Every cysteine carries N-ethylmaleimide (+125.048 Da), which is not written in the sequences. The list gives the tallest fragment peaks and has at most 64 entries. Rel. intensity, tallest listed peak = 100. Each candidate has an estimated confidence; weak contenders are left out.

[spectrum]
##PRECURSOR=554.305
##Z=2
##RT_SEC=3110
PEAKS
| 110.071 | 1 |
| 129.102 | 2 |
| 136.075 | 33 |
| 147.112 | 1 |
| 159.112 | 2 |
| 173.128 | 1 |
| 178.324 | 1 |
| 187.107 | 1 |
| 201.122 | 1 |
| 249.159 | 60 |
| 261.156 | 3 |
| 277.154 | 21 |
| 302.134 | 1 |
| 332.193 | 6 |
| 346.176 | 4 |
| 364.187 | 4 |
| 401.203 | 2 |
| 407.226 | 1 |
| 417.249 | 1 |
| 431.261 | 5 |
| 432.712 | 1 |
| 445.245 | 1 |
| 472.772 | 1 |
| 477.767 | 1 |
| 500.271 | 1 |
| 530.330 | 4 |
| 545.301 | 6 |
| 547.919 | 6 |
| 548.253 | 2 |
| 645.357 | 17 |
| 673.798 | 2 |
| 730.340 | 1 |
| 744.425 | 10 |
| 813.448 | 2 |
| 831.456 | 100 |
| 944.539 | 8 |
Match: YLSVDVVAGGK (99%)
Bonds covered: 9 of 10; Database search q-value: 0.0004
What each peak is: 147.112: y1, 261.156: y3, 332.193: y4, 431.261: y5, 530.330: y6, 645.357: y7, 744.425: y8, 831.456: y9, 944.539: y10, 472.772: y10++, 277.154: b2, 364.187: b3, 129.102: y1-H2O, 187.107: y2-NH3, 813.448: y9-H2O, 407.226: y9-H2O++, 346.176: b3-H2O, 445.245: b4-H2O, 249.159: a2, 545.301: precursor-H2O++, 173.128: LS-CO internal, 201.122: LS internal, 302.134: SVD internal, 401.203: SVDV internal, 136.075: imm Y

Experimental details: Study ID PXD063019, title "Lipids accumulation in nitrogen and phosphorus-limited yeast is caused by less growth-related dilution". The study covers Yarrowia lipolytica and Rhodotorula toruloides. Digestion enzyme: trypsin. The spectra were recorded with HCD fragmentation.